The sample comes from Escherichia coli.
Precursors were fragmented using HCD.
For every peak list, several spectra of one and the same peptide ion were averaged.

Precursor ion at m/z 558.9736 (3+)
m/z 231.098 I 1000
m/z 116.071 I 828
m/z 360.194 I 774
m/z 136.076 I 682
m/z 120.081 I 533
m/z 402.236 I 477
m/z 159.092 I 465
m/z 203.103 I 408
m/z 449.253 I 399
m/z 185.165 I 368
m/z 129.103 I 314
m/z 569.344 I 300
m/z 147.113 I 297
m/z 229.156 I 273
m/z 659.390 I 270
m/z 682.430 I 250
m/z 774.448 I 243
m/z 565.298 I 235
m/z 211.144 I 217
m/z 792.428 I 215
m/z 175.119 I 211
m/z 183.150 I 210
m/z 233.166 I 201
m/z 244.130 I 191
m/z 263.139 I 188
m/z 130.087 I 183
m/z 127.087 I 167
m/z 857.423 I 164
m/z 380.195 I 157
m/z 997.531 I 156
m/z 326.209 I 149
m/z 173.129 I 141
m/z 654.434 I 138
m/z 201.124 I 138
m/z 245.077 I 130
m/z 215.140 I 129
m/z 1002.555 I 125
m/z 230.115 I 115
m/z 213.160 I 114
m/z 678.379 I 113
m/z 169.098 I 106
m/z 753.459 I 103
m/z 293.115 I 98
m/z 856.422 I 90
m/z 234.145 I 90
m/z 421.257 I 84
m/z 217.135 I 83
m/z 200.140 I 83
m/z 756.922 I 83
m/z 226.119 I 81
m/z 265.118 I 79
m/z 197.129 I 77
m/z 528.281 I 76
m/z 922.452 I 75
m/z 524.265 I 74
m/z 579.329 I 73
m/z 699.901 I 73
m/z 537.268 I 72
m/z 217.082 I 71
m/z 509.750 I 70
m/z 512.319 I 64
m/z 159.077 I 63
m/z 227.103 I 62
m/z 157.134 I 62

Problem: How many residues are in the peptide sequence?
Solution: The peptide has 15 residues.

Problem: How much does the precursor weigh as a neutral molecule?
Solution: Neutral mass = 3 × (m/z − 1.00728) = 1673.899 Da.

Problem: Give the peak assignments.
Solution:
  147.113 y1+ +K
  234.145 y2+ +S
  402.236 y4+ +PA
  565.298 y5+ +Y
  678.379 y6+ +L
  922.452 y8+ +DE
  512.319 b4+
  569.344 b5+ +G
  682.430 b6+ +L
  753.459 b7+ +A
  997.531 b9+ +DE
  129.103 y1-H2O+
  130.087 y1-NH3+
  127.087 b2-NH3++
  654.434 a6+
  136.076 Imm-Y

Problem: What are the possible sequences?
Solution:
1. RLLEGLADELYPASK (near certain, 99%)

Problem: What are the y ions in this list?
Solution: y1, y2, y4, y5, y6 and y8.